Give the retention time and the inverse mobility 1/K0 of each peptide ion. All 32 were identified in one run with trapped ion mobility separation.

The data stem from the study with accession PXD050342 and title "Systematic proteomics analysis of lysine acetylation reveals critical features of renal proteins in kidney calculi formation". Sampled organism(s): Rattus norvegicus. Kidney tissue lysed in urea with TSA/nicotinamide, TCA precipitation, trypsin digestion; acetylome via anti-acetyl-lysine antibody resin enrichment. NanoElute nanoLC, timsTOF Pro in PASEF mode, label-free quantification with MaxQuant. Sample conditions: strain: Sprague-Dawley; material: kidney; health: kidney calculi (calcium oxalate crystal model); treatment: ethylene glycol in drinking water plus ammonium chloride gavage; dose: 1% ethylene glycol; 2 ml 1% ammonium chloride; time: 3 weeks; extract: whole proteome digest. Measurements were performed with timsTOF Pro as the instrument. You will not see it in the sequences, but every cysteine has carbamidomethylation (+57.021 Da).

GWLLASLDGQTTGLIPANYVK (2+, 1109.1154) RT 80.7 min; 1/K0 = 1.288
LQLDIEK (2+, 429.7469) RT 31.1 min; 1/K0 = 0.831
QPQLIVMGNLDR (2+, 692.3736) RT 57.2 min; 1/K0 = 1.014
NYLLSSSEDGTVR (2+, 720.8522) RT 33.9 min; 1/K0 = 1.021
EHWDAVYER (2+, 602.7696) RT 23.4 min; 1/K0 = 0.932
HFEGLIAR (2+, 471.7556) RT 25.4 min; 1/K0 = 0.854
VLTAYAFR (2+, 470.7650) RT 41.0 min; 1/K0 = 0.858
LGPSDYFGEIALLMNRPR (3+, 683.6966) RT 80.6 min; 1/K0 = 0.957
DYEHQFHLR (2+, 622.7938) RT 24.7 min; 1/K0 = 0.960
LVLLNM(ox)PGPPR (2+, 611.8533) RT 51.0 min; 1/K0 = 0.948
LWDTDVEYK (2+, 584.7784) RT 40.4 min; 1/K0 = 0.956
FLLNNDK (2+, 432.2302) RT 27.2 min; 1/K0 = 0.806
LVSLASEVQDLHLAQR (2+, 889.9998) RT 64.4 min; 1/K0 = 1.217
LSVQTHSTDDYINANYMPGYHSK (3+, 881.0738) RT 43.0 min; 1/K0 = 1.019
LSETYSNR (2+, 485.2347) RT 9.0 min; 1/K0 = 0.853
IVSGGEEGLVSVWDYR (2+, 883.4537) RT 69.0 min; 1/K0 = 1.124
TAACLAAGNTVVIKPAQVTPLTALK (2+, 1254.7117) RT 66.8 min; 1/K0 = 1.350
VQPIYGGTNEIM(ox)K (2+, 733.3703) RT 29.5 min; 1/K0 = 1.029
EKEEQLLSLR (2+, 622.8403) RT 32.8 min; 1/K0 = 0.993
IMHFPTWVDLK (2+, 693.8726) RT 69.8 min; 1/K0 = 1.031
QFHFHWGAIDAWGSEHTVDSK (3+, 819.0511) RT 58.3 min; 1/K0 = 1.090
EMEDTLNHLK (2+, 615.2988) RT 24.4 min; 1/K0 = 0.973
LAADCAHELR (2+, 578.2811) RT 11.7 min; 1/K0 = 0.938
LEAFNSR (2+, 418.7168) RT 16.4 min; 1/K0 = 0.789
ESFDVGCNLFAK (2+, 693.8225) RT 58.9 min; 1/K0 = 0.998
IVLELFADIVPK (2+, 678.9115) RT 82.1 min; 1/K0 = 1.026
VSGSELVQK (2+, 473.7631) RT 12.9 min; 1/K0 = 0.834
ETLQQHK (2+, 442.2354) RT 6.3 min; 1/K0 = 0.817
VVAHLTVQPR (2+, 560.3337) RT 18.4 min; 1/K0 = 0.944
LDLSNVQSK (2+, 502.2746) RT 23.1 min; 1/K0 = 0.868
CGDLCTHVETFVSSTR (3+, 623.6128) RT 45.5 min; 1/K0 = 0.879
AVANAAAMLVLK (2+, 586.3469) RT 60.2 min; 1/K0 = 0.989